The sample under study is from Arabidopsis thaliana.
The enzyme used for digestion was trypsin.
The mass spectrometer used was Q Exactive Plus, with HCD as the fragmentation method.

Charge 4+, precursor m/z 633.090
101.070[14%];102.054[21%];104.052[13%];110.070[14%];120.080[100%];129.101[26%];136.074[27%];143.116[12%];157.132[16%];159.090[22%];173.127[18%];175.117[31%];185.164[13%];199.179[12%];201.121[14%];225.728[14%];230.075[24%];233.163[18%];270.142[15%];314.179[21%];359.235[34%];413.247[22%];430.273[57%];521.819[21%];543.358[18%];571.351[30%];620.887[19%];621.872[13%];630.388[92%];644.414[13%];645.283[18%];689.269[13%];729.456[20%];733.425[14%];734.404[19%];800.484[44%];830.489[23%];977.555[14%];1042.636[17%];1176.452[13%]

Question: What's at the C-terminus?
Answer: R, arginine.

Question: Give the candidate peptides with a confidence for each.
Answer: DNMTKEEAEQLVVK[GG]AVSLAIAR (confident)

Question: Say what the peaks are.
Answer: 630.388 = y6 | 430.273 = y4 | 800.484 = y8 | 359.235 = y3 | 175.117 = y1 | 571.351 = y10 2+ | 230.075 = b2 | 413.247 = y4-NH3 | 102.054 = immonium E | 314.179 = internal K[GG]A | 521.819 = y9 2+ | 729.456 = y7 | 620.887 = y11 2+ | 543.358 = y5 | 645.283 = b11 2+ | 173.127 = internal SL-CO | 1042.636 = y9 | 201.121 = internal SL | 101.070 = immonium Q | 104.052 = immonium M

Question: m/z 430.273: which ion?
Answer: m/z 430.273 = y4; the last 4 residues (AIAR), charge 1+.

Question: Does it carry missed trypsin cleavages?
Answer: Yes, 1; the enzyme did not cut after K5.

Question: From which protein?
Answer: Proteasome subunit beta type-6 (PBA1, Q8LD27), residues 157 to 178 (other genes whose proteins hold it: 1).

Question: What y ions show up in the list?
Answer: y1, y3, y4, y5, y6, y7, y8, y9, y10 and y11.